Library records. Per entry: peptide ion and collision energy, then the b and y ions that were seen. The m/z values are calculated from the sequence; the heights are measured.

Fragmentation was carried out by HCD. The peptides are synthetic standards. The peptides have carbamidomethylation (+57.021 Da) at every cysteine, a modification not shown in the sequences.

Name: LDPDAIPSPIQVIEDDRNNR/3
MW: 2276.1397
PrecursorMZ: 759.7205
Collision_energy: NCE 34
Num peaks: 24
175.119 5 y1
229.118 2 b2
289.162 1 y2
337.670 1 y5++
403.205 2 y3
441.198 1 b4
512.235 8 b5
516.247 1 y8++
559.306 6 y4
625.319 3 b6
629.810 1 y10++
674.333 5 y5
734.879 8 y12++
778.395 5 y13++
789.360 1 y6
809.404 1 b8
826.921 100 y14++
883.463 6 y15++
918.982 8 y16++
976.495 3 y17++
1025.022 4 y18++
1031.486 1 y8
1130.555 1 y9
1258.613 1 y10

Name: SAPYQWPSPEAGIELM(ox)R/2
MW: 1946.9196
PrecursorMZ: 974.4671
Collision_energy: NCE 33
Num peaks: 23
159.076 1 b2
175.119 7 y1
256.129 6 b3
322.154 1 y2
419.193 2 b4
435.238 6 y3
516.263 5 y9++
547.251 8 b5
559.779 1 y10++
564.281 3 y4
608.306 3 y11++
701.345 5 y12++
733.330 8 b6
734.387 5 y6
805.424 7 y7
830.383 1 b7
895.433 2 y15++
1031.519 14 y9
1118.551 8 y10
1215.604 100 y11
1384.653 1 b13
1401.683 20 y12
1529.742 2 y13

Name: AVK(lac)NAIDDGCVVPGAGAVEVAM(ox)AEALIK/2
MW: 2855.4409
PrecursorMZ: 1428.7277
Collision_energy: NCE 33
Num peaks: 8
147.113 24 y1
260.197 29 y2
371.229 83 b3
485.272 41 b4
556.309 100 b5
573.361 28 y5
1542.820 86 y16
1641.888 30 y17

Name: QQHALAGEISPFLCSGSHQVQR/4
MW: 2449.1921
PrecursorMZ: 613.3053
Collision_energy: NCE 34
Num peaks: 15
175.119 100 y1
402.246 26 y3
418.206 29 b8++
465.220 32 b4
529.743 47 y9++
578.305 38 b5
586.285 36 y10++
659.820 35 y11++
708.346 99 y12++
751.862 40 y13++
811.417 46 y7
835.406 97 b8
898.449 69 y8
1058.480 56 y9
1171.564 30 y10

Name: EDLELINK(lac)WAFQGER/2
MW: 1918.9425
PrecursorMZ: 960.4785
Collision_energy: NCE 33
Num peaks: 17
175.119 33 y1
245.077 28 b2
358.161 28 b3
487.203 25 b4
489.242 7 y4
600.288 14 b5
636.310 26 y5
707.347 36 y6
713.372 4 b6
893.426 58 y7
1027.531 9 b8
1093.542 27 y8
1207.585 100 y9
1213.610 5 b9
1320.670 63 y10
1433.754 31 y11
1562.796 5 y12

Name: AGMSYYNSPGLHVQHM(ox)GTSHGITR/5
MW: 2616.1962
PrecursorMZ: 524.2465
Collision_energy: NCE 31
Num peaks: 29
129.066 23 b2
175.119 18 y1
260.106 13 b3
276.167 1 y2
292.169 7 y5++
414.720 23 y8++
446.272 14 y4
447.223 11 y12+++
488.237 12 y9++
492.909 3 y13+++
510.202 11 b5
549.611 12 y15+++
556.767 7 y10++
581.962 100 y16+++
583.331 10 y5
610.972 18 y17+++
620.796 4 y11++
648.987 7 y18+++
670.363 7 y6
673.265 3 b6
703.341 4 y19+++
738.860 8 y13++
771.411 4 y7
828.432 6 y8
830.386 1 y22+++
872.439 15 y16++
972.977 2 y18++
975.468 2 y9
1112.527 3 y10

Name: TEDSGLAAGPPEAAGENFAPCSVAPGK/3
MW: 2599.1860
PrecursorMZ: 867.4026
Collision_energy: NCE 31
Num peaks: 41
147.113 21 y1
204.134 22 y2
231.098 11 b2
301.187 100 y3
346.124 10 b3
359.681 1 y7++
372.224 43 y4
408.208 29 y8++
433.157 2 b4
443.726 3 y9++
471.293 3 y5
490.178 8 b5
558.325 7 y6
603.262 9 b6
638.803 7 y12++
674.299 10 b7
702.832 1 y14++
718.355 10 y7
738.351 3 y15++
745.336 16 b8
802.358 8 b9
815.408 63 y8
886.445 24 y9
899.925 11 y18++
928.436 2 y19++
996.463 1 b11
1033.514 7 y10
1125.506 3 b12
1128.042 2 y24++
1147.556 5 y11
1185.555 5 y25++
1196.543 3 b13
1267.580 1 b14
1276.599 1 y12
1324.602 2 b15
1333.620 8 y13
1404.658 3 y14
1453.644 4 b16
1475.695 3 y15
1701.790 3 y17
1785.793 1 b19

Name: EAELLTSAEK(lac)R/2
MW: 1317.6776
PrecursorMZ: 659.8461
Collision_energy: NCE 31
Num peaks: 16
175.119 41 y1
330.130 45 b3
375.235 15 y2
382.201 2 y6++
443.214 19 b4
495.285 1 y8++
556.298 4 b5
575.315 15 y4
657.345 2 b6
662.347 43 y5
744.377 2 b7
763.394 100 y6
876.479 53 y7
944.457 6 b9
989.563 18 y8
1118.605 5 y9

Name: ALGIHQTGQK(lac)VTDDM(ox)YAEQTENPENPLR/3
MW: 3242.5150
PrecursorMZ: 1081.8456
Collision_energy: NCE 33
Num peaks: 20
175.119 23 y1
185.128 8 b2
385.256 51 y3
492.293 13 b5
499.299 23 y4
553.801 18 b10++
620.352 13 b6
721.399 7 b7
725.394 100 y6
839.437 41 y7
842.404 8 b15++
906.479 21 b9
968.480 30 y8
1069.527 50 y9
1106.595 26 b10
1197.586 24 y10
1205.664 29 b11
1326.628 31 y11
1397.666 25 y12
1917.901 8 b17

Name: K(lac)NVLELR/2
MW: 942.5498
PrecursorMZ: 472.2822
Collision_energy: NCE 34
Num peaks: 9
175.119 100 y1
288.203 62 y2
315.166 52 b2
414.235 23 b3
417.246 28 y3
530.330 63 y4
629.398 78 y5
656.361 17 b5
743.441 90 y6